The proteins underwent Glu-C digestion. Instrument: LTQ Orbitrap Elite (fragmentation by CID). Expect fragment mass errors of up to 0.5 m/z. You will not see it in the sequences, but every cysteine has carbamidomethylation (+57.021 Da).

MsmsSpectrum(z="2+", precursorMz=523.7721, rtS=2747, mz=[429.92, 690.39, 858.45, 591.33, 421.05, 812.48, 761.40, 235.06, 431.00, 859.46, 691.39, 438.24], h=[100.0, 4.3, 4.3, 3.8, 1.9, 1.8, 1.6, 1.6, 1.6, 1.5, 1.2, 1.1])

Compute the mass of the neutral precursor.
It is 1045.530 Da, since (m/z − 1.00728) × 2 gives that value.

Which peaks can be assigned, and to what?
y2	235.06
y8(2+)	429.92
b5-H2O	438.24
y5	591.33
y6	690.39
y6 M+1	691.39
b8	812.48
y8	858.45
y8 M+1	859.46

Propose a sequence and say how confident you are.
STPAVEKVSE 99%

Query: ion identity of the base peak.
The peak at m/z 429.92 is assigned to y8(2+), which represents the last 8 residues (PAVEKVSE), charge 2+.

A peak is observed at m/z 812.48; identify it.
The ion at m/z 812.48 is b8, corresponding to the first 8 residues (STPAVEKV), charge 1+.